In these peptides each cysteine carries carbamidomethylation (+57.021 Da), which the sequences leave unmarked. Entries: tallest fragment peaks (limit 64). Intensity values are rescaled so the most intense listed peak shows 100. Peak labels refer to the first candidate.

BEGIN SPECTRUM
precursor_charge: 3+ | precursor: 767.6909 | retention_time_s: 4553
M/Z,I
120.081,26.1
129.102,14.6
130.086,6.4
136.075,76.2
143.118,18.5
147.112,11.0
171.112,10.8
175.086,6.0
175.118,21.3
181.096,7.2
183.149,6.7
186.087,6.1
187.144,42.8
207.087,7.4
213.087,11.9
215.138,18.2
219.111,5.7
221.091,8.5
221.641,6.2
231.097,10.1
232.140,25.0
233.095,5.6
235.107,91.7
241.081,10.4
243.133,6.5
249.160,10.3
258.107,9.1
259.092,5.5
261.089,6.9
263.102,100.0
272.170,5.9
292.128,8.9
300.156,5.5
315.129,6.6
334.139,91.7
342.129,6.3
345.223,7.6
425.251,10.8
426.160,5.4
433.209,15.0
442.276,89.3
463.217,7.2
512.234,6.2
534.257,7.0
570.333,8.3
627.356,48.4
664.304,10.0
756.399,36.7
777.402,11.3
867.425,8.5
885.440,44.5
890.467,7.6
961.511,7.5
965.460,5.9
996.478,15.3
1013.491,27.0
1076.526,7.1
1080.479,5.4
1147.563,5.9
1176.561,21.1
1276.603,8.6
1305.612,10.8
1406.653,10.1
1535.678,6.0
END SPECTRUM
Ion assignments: 263.102: b2, 235.107: a2, 334.139: b3, 442.276: y4, 136.075: immonium Y, 627.356: y6, 885.440: y8, 756.399: y7, 1013.491: y9, 120.081: immonium F, 232.140: y2, 175.118: y1, 1176.561: y10, 143.118: int. AV-CO, 215.138: int. LE-CO, 433.209: b4, 213.087: int. ET-H2O, 171.112: int. AV, 1305.612: y11, 425.251: y4-NH3, 241.081: int. EE-H2O, 1406.653: y12, 231.097: int. ET, 258.107: int. QE, 292.128: int. YQ, 867.425: y8-H2O, 221.091: int. YG, 570.333: y5, 345.223: y3, 463.217: int. YGLE, 315.129: int. EGQ, 243.133: int. LE, 221.641: y4++, 186.087: int. GQ, 219.111: int. FA, 259.092: int. EE, 300.156: int. GLE
Sequences that fit:
- DFAVYGLETEYQEEGQPLGR: 0.99
Modifications: none
Mass error: -3.8 ppm
Explained intensity: 79%
Backbone bonds with an ion: 15 of 19
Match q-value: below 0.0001
Protein: SUN domain-containing protein 1 (Sun1, Q9D666)
Position in protein: 841-860
Protein's organism: Mus musculus
Residues whose order the peaks leave open: D1-F2, Y5-E8

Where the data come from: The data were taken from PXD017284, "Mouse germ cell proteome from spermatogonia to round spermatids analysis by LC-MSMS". The specimen is from Mus musculus. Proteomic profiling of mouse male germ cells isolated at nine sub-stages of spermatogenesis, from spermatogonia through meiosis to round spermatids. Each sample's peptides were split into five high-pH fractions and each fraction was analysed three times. Experimental condition: material: male germ cells; fraction: fraction 1. Proteins were digested with trypsin. Spectra from Q Exactive HF, fragmentation method HCD.